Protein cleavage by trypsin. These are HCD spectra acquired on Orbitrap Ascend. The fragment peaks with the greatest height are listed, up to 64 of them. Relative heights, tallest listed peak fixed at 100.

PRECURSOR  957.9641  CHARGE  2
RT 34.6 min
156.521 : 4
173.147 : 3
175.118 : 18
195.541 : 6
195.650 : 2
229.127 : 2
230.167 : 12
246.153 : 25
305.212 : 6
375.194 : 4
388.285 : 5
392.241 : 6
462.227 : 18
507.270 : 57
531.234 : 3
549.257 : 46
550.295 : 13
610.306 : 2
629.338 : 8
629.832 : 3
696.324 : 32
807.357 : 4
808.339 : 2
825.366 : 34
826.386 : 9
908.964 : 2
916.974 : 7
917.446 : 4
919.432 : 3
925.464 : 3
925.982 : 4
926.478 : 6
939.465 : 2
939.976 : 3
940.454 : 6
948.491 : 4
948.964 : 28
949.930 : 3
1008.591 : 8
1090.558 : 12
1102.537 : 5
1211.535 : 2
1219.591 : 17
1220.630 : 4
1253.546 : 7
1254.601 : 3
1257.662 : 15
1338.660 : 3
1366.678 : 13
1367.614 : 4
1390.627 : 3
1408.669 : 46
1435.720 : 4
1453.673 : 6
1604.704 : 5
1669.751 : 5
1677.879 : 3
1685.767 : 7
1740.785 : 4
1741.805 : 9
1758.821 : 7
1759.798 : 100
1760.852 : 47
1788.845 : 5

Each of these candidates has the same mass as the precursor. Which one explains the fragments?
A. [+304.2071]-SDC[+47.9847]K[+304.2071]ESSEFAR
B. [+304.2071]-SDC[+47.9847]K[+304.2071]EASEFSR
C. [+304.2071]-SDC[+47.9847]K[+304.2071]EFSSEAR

C, namely [+304.2071]-SDC[+47.9847]K[+304.2071]EFSSEAR. Per candidate, the matched b and y ions number 12 for A, 11 for B and 16 for C.

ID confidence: probable, 90%
Assigned peaks: b2 (507.27); y9 (1408.67); y5 (549.26); y7 (825.37); y6 (696.32); prec-H2O 2+ (948.96); y2 (246.15); y1 (175.12); y4 (462.23); b5 (1219.59); y8 (1257.66); b6 (1366.68); b4 (1090.56); b9-H2O 2+ (826.39); y8 2+ (629.34); intact tag (305.21); b1 (392.24); b9 (1669.75); y3 (375.19); y7-H2O (807.36); b10 (1740.79); y9-H2O (1390.63); b5 2+ (610.31); y7-NH3 (808.34); y2-NH3 (229.13)